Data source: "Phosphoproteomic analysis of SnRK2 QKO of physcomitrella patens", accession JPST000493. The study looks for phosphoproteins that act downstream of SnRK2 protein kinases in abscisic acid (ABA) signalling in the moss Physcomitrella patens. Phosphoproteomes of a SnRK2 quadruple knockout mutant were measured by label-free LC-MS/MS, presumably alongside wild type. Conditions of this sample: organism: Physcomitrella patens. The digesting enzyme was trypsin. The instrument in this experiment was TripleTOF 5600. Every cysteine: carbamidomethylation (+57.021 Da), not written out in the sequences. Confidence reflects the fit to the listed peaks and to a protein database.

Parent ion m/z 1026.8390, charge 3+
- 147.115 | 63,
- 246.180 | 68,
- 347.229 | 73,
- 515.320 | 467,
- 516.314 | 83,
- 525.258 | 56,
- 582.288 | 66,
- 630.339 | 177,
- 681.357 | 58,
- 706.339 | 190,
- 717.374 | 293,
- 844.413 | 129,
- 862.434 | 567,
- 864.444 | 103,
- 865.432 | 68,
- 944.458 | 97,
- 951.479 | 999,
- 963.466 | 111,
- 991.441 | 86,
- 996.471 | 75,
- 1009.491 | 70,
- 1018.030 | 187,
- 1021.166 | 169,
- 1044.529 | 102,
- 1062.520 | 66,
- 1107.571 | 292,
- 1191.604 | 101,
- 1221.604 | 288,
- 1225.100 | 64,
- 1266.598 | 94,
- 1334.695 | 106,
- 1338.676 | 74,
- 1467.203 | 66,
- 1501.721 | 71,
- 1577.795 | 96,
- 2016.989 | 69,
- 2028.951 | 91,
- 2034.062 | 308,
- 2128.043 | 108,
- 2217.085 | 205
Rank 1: YSVEQVGVTVEFYGGELNGVSFSDPATVK, 99%
PTMs: none; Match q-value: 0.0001
Annotated peaks:
* 147.115 = y1
* 246.180 = y2
* 347.229 = y3
* 515.320 = y5
* 630.339 = y6
* 717.374 = y7
* 864.444 = y8
* 951.479 = y9
* 1107.571 = y11
* 1221.604 = y12
* 1334.695 = y13
* 1577.795 = y16
* 944.458 = y18(2+)
* 2016.989 = y19
* 2217.085 = y21
* 706.339 = b6
* 862.434 = b8
* 963.466 = b9
* 1191.604 = b11
* 1338.676 = b12
* 1501.721 = b13
* 2028.951 = b19
* 2128.043 = b20
* 844.413 = b8-H2O
* 1044.529 = b10-H2O
* 1021.166 = p-NH3(3+)